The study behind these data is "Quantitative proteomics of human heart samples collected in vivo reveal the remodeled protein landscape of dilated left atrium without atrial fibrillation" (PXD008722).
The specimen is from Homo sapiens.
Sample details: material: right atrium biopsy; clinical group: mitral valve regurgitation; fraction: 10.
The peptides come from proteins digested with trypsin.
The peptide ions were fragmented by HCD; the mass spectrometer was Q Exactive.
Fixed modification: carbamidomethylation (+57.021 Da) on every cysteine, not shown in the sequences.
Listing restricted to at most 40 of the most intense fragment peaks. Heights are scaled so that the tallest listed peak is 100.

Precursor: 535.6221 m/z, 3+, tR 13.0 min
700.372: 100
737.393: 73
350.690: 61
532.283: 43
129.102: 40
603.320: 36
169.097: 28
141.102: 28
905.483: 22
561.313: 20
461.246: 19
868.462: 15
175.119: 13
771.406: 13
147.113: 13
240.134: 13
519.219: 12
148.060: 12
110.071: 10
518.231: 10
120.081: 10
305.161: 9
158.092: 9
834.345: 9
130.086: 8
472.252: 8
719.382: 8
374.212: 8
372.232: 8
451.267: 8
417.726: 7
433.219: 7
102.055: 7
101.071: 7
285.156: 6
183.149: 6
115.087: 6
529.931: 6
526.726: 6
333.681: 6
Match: GAGTKGPPAPAPAASGAAR
Confidence: very high
PTMs: none; Formula: C68H113N23O22; Precursor mass error: +0.9 ppm; Cleavages seen: 11 of 18; From protein: Membrane progestin receptor epsilon (PAQR9, Q6ZVX9); Position in protein: 9-27; Protein's organism: Homo sapiens
Ions assigned: 101.071 a2; 141.102 PA-CO internal; 158.092 a3; 169.097 PA internal; 175.119 y1; 240.134 APA internal; 285.156 b7(2+); 333.681 b8(2+); 350.690 y8(2+); 374.212 y4; 417.726 b10(2+); 461.246 y5; 472.252 b6; 532.283 y6; 603.320 y7; 700.372 y8; 719.382 b9-H2O; 737.393 b9; 771.406 y9; 868.462 y10; 905.483 b11